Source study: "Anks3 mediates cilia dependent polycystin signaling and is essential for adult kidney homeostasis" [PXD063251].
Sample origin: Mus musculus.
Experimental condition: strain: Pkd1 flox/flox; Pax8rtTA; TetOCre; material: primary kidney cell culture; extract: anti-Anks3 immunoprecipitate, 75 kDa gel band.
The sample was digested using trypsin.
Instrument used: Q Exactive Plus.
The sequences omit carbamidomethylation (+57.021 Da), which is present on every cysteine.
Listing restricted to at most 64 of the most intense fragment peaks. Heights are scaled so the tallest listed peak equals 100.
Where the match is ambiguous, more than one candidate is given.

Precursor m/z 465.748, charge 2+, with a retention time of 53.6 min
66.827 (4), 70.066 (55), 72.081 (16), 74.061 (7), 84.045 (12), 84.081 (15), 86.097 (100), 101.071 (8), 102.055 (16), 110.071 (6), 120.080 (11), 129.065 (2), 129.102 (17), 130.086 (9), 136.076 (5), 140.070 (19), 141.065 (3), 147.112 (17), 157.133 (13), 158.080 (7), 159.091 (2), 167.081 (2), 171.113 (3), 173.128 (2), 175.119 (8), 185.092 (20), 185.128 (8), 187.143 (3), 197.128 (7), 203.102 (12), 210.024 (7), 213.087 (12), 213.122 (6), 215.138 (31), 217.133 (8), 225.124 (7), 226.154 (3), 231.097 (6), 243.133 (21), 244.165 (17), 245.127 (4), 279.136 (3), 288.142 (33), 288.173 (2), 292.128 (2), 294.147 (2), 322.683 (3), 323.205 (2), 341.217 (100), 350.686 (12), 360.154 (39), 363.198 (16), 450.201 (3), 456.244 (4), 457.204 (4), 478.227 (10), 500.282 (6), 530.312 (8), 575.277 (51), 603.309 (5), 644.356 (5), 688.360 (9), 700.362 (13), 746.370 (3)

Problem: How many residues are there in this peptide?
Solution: The peptide has 8 residues.

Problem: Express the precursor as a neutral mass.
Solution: 929.481 Da, the result of (m/z minus 1.00728) times 2.

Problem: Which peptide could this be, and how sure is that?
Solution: ELLPDTSR - 0.98

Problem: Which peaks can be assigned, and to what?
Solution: 175.119 y1, 363.198 y3, 478.227 y4, 575.277 y5, 288.142 y5++, 688.360 y6, 243.133 b2, 245.127 y2-NH3, 279.136 y5-H2O++, 225.124 b2-H2O, 102.055 a1, 215.138 a2, 185.092 int PD-CO, 213.087 int PD, 70.066 immonium P, 74.061 immonium T, 84.045 immonium E-H2O, 86.097 immonium L/I
Likely co-fragmented peptide: ETPFDPPK/2 at m/z 465.73, with 147.112 y1, 231.097 b2, 244.165 y2, 341.217 y3, 456.244 y4, 603.309 y5, 700.362 y6